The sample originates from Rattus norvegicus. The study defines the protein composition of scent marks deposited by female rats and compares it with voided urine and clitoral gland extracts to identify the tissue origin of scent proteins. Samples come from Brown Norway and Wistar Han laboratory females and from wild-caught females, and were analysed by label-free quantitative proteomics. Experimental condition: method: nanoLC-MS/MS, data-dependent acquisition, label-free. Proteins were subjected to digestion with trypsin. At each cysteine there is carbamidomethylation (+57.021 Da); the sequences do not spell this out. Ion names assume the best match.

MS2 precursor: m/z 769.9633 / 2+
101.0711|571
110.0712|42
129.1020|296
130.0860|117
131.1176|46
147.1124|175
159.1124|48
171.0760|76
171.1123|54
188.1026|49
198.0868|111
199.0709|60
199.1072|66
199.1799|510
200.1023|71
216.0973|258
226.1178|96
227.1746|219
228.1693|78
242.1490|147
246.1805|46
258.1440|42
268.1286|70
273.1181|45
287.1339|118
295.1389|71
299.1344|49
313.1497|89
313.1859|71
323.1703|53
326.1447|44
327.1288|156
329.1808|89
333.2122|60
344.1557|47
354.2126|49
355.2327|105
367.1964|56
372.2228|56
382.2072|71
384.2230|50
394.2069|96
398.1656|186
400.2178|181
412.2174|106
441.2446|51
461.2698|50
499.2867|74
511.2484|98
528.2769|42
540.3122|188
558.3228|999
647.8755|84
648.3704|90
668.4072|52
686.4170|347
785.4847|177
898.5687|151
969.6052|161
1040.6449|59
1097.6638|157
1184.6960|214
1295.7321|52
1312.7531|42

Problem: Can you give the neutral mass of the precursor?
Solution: That works out to 1537.912 Da: (m/z − 1.00728) × 2.

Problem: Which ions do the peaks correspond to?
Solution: {"imm. Q": 101.0711, "y1-H2O": 129.1020, "y1-NH3": 130.0860, "y1": 147.1124, "internal QS-CO": 188.1026, "internal QS-H2O": 198.0868, "a2": 199.1799, "internal GAA": 200.1023, "internal QS": 216.0973, "internal PGA": 226.1178, "b2": 227.1746, "y2-H2O": 228.1693, "internal LQ": 242.1490, "y2": 246.1805, "internal ASV": 258.1440, "internal QSG": 273.1181, "internal SGAA": 287.1339, "internal PGAS": 313.1497, "internal GAAL": 313.1859, "internal LQS": 329.1808, "y3": 333.2122, "internal QSGA": 344.1557, "internal KPGA": 354.2126, "b3": 355.2327, "internal PGASV": 412.2174, "y5": 461.2698, "b5": 499.2867, "y6-H2O": 540.3122, "y6": 558.3228, "y14-H2O++": 647.8755, "y14-NH3++": 648.3704, "y7-H2O": 668.4072, "y7": 686.4170, "y8": 785.4847, "y9": 898.5687, "y10": 969.6052, "y11": 1040.6449, "y12": 1097.6638, "y13": 1184.6960, "y14-NH3": 1295.7321, "y14": 1312.7531}

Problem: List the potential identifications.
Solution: LLQSGAALVKPGASVK, probability 0.99

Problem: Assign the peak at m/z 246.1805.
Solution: The peak at m/z 246.1805 comes from y2, that is, the last 2 residues (VK), charge 1+.

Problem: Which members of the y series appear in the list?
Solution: y1, y2, y3, y5, y6, y7, y8, y9, y10, y11, y12, y13 and y14.